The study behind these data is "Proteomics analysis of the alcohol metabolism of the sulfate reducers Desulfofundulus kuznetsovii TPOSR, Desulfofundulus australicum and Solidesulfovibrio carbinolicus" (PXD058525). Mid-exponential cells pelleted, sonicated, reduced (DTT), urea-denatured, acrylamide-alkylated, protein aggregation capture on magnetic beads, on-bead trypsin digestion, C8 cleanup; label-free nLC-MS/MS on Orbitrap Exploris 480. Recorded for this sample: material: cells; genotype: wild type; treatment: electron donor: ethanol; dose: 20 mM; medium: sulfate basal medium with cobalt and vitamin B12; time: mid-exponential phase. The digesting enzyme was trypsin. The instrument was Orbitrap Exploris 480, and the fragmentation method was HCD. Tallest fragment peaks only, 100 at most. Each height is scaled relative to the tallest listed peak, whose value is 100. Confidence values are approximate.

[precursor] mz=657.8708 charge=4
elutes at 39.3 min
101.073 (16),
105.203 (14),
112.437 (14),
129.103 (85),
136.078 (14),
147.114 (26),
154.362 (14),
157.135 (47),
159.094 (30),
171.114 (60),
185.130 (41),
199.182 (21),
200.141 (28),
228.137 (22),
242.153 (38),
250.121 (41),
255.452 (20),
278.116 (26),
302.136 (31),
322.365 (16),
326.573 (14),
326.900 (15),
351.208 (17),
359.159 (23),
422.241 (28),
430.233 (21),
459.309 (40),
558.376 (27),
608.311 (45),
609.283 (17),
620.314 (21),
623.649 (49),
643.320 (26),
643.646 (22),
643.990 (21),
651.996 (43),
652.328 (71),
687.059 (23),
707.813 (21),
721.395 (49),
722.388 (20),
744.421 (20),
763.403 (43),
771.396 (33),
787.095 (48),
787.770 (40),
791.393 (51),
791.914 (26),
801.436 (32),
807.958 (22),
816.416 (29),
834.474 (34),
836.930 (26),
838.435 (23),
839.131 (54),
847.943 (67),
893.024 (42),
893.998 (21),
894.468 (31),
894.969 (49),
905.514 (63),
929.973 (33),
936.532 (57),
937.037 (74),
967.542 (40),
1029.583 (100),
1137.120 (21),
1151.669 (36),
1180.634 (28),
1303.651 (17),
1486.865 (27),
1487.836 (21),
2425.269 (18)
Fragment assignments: 101.073: immonium Q, 129.103: y1-18, 147.114: y1, 159.094: immonium W, 171.114: b2, 302.136: int. VSD, 359.159: int. GVSD, 422.241: y3, 608.311: y5, 721.395: y6, 787.095: y21^3, 807.958: y14^2, 834.474: y7, 839.131: y23^3, 893.024: y16^2, 905.514: y8, 936.532: y17^2, 937.037: y17^2 13C, 1029.583: y18^2, 1486.865: y13
ID: IGVSDVWSGLKPQDKLAILADFQK 99%
Monoisotopic mass: 2627.4323 Da | Share of listed intensity explained: 37% | Bond coverage: 14 of 23 | Protein match: P-type Zn(2+) transporter (C3Y92_13170, A0A4P6HM71) | Protein positions: 487-510 | Precursor neutral mass: 2627.454 Da